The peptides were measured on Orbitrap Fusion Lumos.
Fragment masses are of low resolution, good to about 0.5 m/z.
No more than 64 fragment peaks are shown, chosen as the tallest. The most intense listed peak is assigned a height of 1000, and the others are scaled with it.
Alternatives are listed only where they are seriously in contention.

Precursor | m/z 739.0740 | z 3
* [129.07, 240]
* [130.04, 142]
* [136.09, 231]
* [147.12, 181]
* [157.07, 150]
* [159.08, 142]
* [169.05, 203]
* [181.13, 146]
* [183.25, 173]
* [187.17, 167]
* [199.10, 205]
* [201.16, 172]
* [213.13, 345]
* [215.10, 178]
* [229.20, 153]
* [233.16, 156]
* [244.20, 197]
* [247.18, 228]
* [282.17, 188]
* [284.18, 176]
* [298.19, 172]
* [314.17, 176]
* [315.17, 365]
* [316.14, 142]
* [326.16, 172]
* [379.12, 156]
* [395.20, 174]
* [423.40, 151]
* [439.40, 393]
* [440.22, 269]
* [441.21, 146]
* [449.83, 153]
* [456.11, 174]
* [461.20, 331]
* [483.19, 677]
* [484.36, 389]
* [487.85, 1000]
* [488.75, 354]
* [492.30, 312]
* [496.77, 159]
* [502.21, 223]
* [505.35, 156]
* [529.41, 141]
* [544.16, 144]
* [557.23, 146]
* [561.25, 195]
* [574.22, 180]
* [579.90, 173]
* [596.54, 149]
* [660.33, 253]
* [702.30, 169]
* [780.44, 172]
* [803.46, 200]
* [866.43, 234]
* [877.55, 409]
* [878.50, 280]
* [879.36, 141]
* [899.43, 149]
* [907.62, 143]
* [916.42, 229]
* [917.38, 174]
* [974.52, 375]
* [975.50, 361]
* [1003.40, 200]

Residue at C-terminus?
The residue is lysine (K).

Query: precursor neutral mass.
Computed: 2214.200 Da. Method: (m/z − 1.00728) × 3.

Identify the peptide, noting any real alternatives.
* DVVM[Oxidation]LDNLPDLPPALLPAPAK (99%)

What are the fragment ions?
* 129.07 = y1-H2O
* 147.12 = y1
* 187.17 = a2
* 215.10 = b2
* 298.19 = y3-NH3
* 314.17 = b3
* 315.17 = y3
* 439.40 = y9²⁺
* 461.20 = b4
* 483.19 = y5
* 487.85 = y10²⁺
* 574.22 = b5
* 780.44 = y8
* 803.46 = b7
* 877.55 = y9
* 878.50 = y9 M+1
* 899.43 = b8-NH3
* 916.42 = b8
* 974.52 = y10

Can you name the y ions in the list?
y1, y3, y5, y8, y9 and y10.

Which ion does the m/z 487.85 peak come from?
The identity of the m/z 487.85 peak is y10²⁺: the last 10 residues (PPALLPAPAK), charge 2+.

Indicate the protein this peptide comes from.
RNA polymerase II-associated protein 1 (Rpap1, Q80TE0), residues 55 to 75.

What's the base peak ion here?
The m/z 487.85 peak is y10²⁺, meaning the last 10 residues (PPALLPAPAK), charge 2+.